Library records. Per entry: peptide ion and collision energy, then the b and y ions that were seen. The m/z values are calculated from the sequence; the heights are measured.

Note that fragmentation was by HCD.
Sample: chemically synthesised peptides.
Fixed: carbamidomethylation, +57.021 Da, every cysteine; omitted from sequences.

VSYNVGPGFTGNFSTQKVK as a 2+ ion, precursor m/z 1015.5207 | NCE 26
147.113 5 y1
246.181 6 y2
374.276 5 y3
464.214 37 b4
563.282 18 b5
603.382 5 y5
620.304 6 b6
690.414 5 y6
705.872 18 y13²⁺
734.383 36 y14²⁺
783.917 13 y15²⁺
840.939 12 y16²⁺
922.471 15 y17²⁺
942.468 4 b18²⁺
965.987 8 y18²⁺
1008.547 14 y9
1109.595 21 y10
1256.663 8 y11
1410.738 52 y13
1467.759 100 y14
1566.828 6 y15

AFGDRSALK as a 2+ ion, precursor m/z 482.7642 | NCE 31
147.113 54 y1
219.113 14 b2
260.197 12 y2
276.134 2 b3
287.687 3 y5²⁺
317.651 1 b6²⁺
331.234 1 y3
345.201 1 y6²⁺
353.169 2 b7²⁺
373.711 8 y7²⁺
391.161 2 b4
418.266 2 y4
447.246 49 y8²⁺
547.262 4 b5
574.367 11 y5
634.294 10 b6
689.394 4 y6
705.331 49 b7
746.416 100 y7
818.416 57 b8
893.484 13 y8

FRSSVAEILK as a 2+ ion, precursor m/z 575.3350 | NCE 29
147.113 63 y1
260.197 50 y2
373.281 13 y3
389.198 9 b7²⁺
445.740 4 b8²⁺
577.309 4 b5
648.346 4 b6
777.389 100 b7
846.493 12 y8
890.473 83 b8
1003.557 59 b9

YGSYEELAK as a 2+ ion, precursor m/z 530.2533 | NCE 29
147.113 40 y1
221.092 55 b2
308.124 10 b3
420.211 6 y7²⁺
752.383 20 y6
839.415 57 y7
896.436 100 y8

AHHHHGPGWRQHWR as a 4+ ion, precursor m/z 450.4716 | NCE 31
175.119 19 y1
209.103 41 b2
310.644 4 b5²⁺
339.154 10 b6²⁺
346.162 11 b3
361.198 4 y2
374.862 3 y8³⁺
393.869 5 y9³⁺
439.555 46 y10³⁺
483.221 15 b4
484.752 4 y6²⁺
485.241 27 y11³⁺
513.262 17 y7²⁺
530.928 41 y12³⁺
561.789 60 y8²⁺
576.614 7 y13³⁺
590.300 100 y9²⁺
626.316 6 y4
658.829 56 y10²⁺
727.358 24 y11²⁺

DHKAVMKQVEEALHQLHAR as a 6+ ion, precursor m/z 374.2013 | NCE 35
175.119 37 y1
191.098 1 b3²⁺
192.111 17 y3²⁺
226.616 3 b4²⁺
246.156 66 y2
248.653 4 y4²⁺
253.093 64 b2
254.477 21 y6³⁺
270.815 1 b7³⁺
276.150 5 b5²⁺
292.172 6 y7³⁺
312.682 4 y5²⁺
313.501 2 b8³⁺
315.851 5 y8³⁺
341.671 4 b6²⁺
381.212 100 y6²⁺
383.215 46 y3
405.718 5 b7²⁺
432.552 1 b11³⁺
437.754 15 y7²⁺
452.225 22 b4
469.747 5 b8²⁺
473.272 16 y8²⁺
496.299 39 y4
519.282 2 b9²⁺
520.286 3 y13³⁺
537.794 9 y9²⁺
551.294 10 b5
582.298 1 b15³⁺
583.803 1 b10²⁺
602.315 7 y10²⁺
624.358 45 y5
651.849 2 y11²⁺
682.334 4 b6
761.417 15 y6
874.501 2 y7
945.538 2 y8

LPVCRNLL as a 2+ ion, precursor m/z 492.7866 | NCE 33
132.102 5 y1
211.144 11 b2
245.186 2 y2
310.213 1 b3
370.697 24 b6²⁺
387.718 2 y6²⁺
427.239 5 b7²⁺
436.245 100 y7²⁺
515.330 6 y4
675.361 66 y5
740.387 12 b6
774.429 75 y6
853.471 2 b7
871.482 61 y7

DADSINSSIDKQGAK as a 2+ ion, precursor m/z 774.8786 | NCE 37
147.113 17 y1
187.071 100 b2
218.150 10 y2
275.171 32 y3
302.098 77 b3
389.130 83 b4
403.230 30 y4
467.254 5 y9²⁺
502.214 7 b5
524.275 15 y10²⁺
531.325 56 y5
580.817 4 y11²⁺
624.333 8 y12²⁺
646.352 41 y6
717.365 4 y14²⁺
759.436 21 y7
846.468 39 y8
933.500 55 y9
1047.543 96 y10
1160.627 12 y11
1247.659 7 y12
1362.686 7 y13

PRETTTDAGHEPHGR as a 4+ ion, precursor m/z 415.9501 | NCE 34
175.119 8 y1
232.140 12 y2
233.630 12 y4²⁺
254.161 13 b2
366.680 15 y6²⁺
369.199 7 y3
383.204 8 b3
395.191 13 y7²⁺
430.710 20 y8²⁺
466.252 100 y4
484.251 19 b4
488.223 12 y9²⁺
538.747 6 y10²⁺
585.299 12 b5
595.295 28 y5